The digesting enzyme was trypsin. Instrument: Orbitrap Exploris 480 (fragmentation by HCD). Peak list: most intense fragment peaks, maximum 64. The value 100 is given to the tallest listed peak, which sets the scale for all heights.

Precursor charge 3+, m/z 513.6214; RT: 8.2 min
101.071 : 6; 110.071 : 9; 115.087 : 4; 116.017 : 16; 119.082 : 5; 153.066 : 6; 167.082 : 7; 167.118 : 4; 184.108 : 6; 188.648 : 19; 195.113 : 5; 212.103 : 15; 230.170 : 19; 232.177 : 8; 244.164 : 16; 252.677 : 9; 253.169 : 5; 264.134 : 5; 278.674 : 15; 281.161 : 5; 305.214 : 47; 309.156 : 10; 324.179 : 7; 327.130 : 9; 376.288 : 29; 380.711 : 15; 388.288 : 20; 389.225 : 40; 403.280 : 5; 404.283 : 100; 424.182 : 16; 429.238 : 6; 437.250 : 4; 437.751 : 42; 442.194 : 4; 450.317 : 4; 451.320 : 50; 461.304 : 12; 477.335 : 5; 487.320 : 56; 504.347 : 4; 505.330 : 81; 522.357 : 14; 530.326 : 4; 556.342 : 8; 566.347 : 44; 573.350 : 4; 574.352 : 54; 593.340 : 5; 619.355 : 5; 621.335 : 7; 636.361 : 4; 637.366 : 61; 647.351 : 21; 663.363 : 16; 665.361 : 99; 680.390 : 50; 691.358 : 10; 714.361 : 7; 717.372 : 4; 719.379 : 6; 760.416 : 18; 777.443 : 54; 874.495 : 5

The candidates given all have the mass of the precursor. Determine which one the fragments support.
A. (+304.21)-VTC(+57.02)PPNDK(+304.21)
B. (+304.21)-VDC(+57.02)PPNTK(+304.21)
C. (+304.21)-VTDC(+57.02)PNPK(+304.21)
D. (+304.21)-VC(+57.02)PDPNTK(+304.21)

A: (+304.21)-VTC(+57.02)PPNDK(+304.21). Matched b and y ions per candidate: 10 for A, 2 for B, 3 for C and 2 for D.

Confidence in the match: confident
Identified fragments: [(167.118, "int. PP-CO"), (184.108, "int. PN-CO"), (195.113, "int. PP"), (212.103, "int. PN"), (305.214, "tag ion"), (309.156, "int. PPN"), (327.130, "int. PND"), (376.288, "a1"), (380.711, "y4-NH3^2"), (389.225, "y4^2"), (404.283, "b1"), (424.182, "int. PPND"), (429.238, "y5-NH3^2"), (437.751, "y5^2"), (451.320, "y1"), (477.335, "a2"), (487.320, "b2-H2O"), (505.330, "b2"), (566.347, "y2"), (637.366, "a3"), (647.351, "b3-H2O"), (663.363, "y3-NH3"), (665.361, "b3"), (680.390, "y3"), (760.416, "y4-NH3"), (777.443, "y4"), (874.495, "y5")]